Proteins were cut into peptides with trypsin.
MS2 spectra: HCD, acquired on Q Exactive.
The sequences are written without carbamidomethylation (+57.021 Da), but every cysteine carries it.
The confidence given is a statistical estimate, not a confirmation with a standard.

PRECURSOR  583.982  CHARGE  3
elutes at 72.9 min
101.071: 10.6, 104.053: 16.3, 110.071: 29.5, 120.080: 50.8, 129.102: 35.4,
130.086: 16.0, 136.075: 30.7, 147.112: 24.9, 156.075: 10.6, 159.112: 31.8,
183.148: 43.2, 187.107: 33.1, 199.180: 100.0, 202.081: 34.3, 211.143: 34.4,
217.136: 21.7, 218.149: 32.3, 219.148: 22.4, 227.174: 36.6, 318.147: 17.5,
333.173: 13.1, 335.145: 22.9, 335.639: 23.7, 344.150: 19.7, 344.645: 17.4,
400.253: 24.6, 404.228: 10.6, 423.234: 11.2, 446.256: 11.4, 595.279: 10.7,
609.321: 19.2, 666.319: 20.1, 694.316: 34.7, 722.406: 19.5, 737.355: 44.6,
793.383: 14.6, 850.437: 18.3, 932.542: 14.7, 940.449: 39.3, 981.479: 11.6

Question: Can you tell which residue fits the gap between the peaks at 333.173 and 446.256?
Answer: Here the gap is 113.083, a match for leucine or isoleucine (L/I) with its residue mass of 113.084.

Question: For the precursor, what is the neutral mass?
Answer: 1748.924 Da, obtained as 3 × (m/z − 1.00728).

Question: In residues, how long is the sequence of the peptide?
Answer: 15 residues long.

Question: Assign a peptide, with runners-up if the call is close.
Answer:
#1 QSHHQSLPLIYLDAK	firm

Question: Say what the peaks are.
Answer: 101.071 -> a(1), 110.071 -> imm H, 129.102 -> y(1)-H2O, 130.086 -> y(1)-NH3, 136.075 -> imm Y, 147.112 -> y(1), 218.149 -> y(2), 333.173 -> y(3), 335.145 -> b(3)-H2O, 344.150 -> b(6)-H2O^2, 344.645 -> b(6)-NH3^2, 446.256 -> y(4), 609.321 -> y(5), 722.406 -> y(6), 932.542 -> y(8)

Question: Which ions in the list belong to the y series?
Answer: y1, y2, y3, y4, y5, y6 and y8.

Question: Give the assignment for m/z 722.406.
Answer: m/z 722.406 corresponds to y(6), i.e. the last 6 residues (IYLDAK), charge 1+.